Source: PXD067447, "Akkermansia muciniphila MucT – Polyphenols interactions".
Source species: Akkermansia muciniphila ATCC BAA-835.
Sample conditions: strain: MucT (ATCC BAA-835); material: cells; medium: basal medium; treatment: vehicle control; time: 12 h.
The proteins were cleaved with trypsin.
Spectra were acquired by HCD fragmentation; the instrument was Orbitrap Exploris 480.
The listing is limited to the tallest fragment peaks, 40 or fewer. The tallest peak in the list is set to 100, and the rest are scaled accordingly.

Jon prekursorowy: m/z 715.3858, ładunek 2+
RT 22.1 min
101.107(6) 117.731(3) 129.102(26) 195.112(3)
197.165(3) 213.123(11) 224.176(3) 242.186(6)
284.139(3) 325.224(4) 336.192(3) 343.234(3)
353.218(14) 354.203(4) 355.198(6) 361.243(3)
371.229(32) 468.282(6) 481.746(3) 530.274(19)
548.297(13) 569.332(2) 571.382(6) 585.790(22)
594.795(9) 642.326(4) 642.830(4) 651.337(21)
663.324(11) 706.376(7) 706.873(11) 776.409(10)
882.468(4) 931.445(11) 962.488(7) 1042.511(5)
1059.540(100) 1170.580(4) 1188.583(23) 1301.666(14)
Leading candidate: KLEPWIDNMRK
How sure: 0.99
Modified residues: none; Chemical formula: C64H104N18O17S; Calculated monoisotopic mass: 1428.7548 Da; Mass error: +1.6 ppm; Matched intensity: 88%; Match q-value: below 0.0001; Source protein: Thioredoxin domain (Amuc_1841, B2UN47); Protein positions: 298-308; Species: Akkermansia muciniphila
Fragment annotation: 101.107 is a1; 129.102 is y1-18; 224.176 is b2-18; 242.186 is b2; 284.139 is int PW; 343.234 is a3; 353.218 is b3-18; 354.203 is b3-17; 371.229 is b3; 468.282 is b4; 481.746 is y7^2; 530.274 is y8^2; 548.297 is y4; 585.790 is y9-18^2; 594.795 is y9^2; 642.326 is b10^2; 642.830 is y10-17^2; 651.337 is y10^2; 663.324 is y5; 706.376 is parent-18^2; 706.873 is parent-17^2; 776.409 is y6; 882.468 is b7; 962.488 is y7; 1042.511 is y8-17; 1059.540 is y8; 1170.580 is y9-18; 1188.583 is y9; 1301.666 is y10